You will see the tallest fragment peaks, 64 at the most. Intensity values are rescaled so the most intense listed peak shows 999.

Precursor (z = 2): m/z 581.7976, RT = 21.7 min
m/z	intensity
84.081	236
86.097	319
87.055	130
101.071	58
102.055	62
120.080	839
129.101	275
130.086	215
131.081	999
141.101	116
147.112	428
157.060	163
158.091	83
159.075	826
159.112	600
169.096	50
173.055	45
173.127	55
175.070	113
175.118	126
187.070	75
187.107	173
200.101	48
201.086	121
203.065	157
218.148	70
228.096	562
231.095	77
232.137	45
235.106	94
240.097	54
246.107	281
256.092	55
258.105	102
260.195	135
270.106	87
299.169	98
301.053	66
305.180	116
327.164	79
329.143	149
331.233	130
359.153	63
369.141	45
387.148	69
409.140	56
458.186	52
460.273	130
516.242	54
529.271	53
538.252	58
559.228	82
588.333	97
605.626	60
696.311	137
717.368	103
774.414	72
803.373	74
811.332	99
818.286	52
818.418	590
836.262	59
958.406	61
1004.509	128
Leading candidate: SASVTEQEALK [0.99]
Molecular formula: C48H83N13O20 | Theoretical neutral mass: 1161.5877 Da | Error: -6.1 ppm | Backbone bonds with an ion: 9 of 10 | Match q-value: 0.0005 | Protein match: Membrane-bound serine protease (NITMOv2_0376, A0A0K2G882) | Protein positions: 184-194 | Neutral mass: 1161.581 Da | Order not shown by the fragments: S1-A2
Peak labels: {"a2": 131.081, "b2": 159.075, "int. SV-28": 159.112, "y7": 818.418, "b3-18": 228.096, "y1": 147.112, "imm. L/I": 86.097, "b3": 246.107, "y1-18": 129.101, "imm. K-17": 84.081, "y1-17": 130.086, "int. SV": 187.107, "int. QEA": 329.143, "y2": 260.195, "y4": 460.273, "y3": 331.233, "y9": 1004.509, "int. EA": 201.086, "y6": 717.368, "int. EQ": 258.105, "y5": 588.333, "b4-18": 327.164, "int. TE": 231.095, "int. EQE": 387.148, "int. TEQ": 359.153, "imm. E": 102.055, "imm. Q": 101.071, "int. EQ-18": 240.097, "y10-18^2+": 529.271, "int. EQEA": 458.186, "int. SV-18": 169.096}

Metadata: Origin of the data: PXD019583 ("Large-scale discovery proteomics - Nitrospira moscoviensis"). The sample was prepared from Nitrospira moscoviensis. The sample: run type: fraction series; strain: M-1; genome: NZ_CP011801.1; material: cells; medium: NOB mineral salts medium with nitrite; setting: membrane bioreactor, steady state; extract: soluble protein fraction, high pH reversed-phase fractionated; fraction: high pH fraction 1. Digestion: trypsin. The measurements were made on Q Exactive.